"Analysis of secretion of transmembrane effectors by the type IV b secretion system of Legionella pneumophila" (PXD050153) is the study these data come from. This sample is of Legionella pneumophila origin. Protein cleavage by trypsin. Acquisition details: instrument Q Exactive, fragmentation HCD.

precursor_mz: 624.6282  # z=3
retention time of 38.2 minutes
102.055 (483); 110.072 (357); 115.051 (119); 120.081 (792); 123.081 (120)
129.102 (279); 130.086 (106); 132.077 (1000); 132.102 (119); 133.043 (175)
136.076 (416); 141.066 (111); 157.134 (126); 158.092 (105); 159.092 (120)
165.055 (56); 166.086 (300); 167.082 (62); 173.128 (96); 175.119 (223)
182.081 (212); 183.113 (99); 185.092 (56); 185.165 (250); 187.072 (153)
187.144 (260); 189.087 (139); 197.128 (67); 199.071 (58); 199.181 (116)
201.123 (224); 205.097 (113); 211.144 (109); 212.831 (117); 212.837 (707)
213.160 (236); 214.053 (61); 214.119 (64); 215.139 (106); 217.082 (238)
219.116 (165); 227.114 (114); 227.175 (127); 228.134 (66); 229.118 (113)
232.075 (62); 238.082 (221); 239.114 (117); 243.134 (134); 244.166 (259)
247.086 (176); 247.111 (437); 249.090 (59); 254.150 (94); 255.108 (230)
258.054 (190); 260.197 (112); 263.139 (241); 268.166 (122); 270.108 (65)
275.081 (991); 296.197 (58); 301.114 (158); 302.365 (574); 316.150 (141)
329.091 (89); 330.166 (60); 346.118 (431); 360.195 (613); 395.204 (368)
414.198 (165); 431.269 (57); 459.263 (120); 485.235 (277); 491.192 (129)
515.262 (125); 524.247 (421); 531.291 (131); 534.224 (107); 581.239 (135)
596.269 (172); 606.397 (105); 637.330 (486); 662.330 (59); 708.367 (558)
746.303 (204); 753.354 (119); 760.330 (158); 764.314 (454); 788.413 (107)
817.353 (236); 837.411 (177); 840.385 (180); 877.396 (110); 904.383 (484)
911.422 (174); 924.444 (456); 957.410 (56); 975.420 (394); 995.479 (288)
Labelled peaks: 175.119 y1; 395.204 y3; 524.247 y4; 637.330 y5; 708.367 y6; 837.411 y7; 924.444 y8; 995.479 y9; 249.090 b2; 534.224 b5; 764.314 b7; 877.396 b8; 158.092 y1-NH3; 185.092 b2-CH4SO; 746.303 b7-H2O; 330.166 internal EVT; 102.055 imm E; 136.076 imm Y
Best match: TM(+15.99)GEVTEIASEAIEGYR [almost certain, 99%]
Mods: oxidation on M2
Molecular formula: C78H126N20O31S
Precursor error: +0.5 ppm
Explained intensity: 23%
Bonds covered: 11 of 16
Protein: ATP-dependent lipid A-core flippase (msbA, Q5ZUH9)
Precursor neutral mass: 1870.863 Da
Residues whose order the peaks leave open: T1-M2, G3-V5, T6-E7, G15-Y16